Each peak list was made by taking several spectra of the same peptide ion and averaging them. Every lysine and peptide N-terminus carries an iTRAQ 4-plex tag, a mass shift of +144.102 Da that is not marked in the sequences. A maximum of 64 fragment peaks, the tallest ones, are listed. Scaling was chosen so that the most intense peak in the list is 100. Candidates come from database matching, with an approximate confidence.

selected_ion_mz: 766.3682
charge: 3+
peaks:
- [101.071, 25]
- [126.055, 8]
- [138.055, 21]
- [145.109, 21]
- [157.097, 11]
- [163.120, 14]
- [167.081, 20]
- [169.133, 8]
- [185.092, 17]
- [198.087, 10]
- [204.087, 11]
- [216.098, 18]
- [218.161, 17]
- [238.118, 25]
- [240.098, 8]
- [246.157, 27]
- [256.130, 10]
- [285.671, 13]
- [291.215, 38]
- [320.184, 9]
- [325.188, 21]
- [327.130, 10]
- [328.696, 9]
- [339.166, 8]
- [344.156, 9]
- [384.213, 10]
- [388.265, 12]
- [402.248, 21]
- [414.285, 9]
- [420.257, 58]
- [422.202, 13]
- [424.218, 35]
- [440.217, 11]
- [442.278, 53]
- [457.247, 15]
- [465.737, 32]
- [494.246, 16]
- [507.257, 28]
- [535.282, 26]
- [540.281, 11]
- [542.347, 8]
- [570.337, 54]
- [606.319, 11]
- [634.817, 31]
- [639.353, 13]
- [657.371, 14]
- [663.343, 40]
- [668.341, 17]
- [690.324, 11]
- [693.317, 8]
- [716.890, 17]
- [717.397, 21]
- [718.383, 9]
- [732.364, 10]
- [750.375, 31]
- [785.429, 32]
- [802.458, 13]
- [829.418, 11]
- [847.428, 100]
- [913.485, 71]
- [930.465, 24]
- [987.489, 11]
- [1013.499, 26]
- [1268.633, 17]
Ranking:
1. TPVQSQQPSATT[Phospho]PSGADEK [0.60]
2. TPVQSQQPS[Phospho]ATTPSGADEK [0.35]
Source protein: 26S proteasome non-ATPase regulatory subunit 2 (Psmd2, Q8VDM4)
Organism: Mus musculus
Annotated peaks (first sequence):
- imm. Q, 101.071
- cleaved tag, 145.109
- int PS-CO, 157.097
- int PS-H2O, 167.081
- int PS, 185.092
- int QS-H2O, 198.087
- int QS, 216.098
- a1, 218.161
- int PSA-H2O, 238.118
- b1, 246.157
- int PSA, 256.130
- y1, 291.215
- int PVQ, 325.188
- int QSQ, 344.156
- y2-H2O, 402.248
- a3, 414.285
- y2, 420.257
- y7 2+, 424.218
- b3, 442.278
- y8-H3PO4 2+, 465.737
- y3, 535.282
- int PVQSQ, 540.281
- a4, 542.347
- b4, 570.337
- y4, 606.319
- b5-H2O, 639.353
- b5, 657.371
- y5, 663.343
- int PVQSQQ, 668.341
- y6-H2O, 732.364
- y6, 750.375
- b6, 785.429
- y7-H2O, 829.418
- y7, 847.428
- b7, 913.485
- y8-H3PO4, 930.465

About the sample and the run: organism=Mus musculus. Spectra were acquired by HCD fragmentation.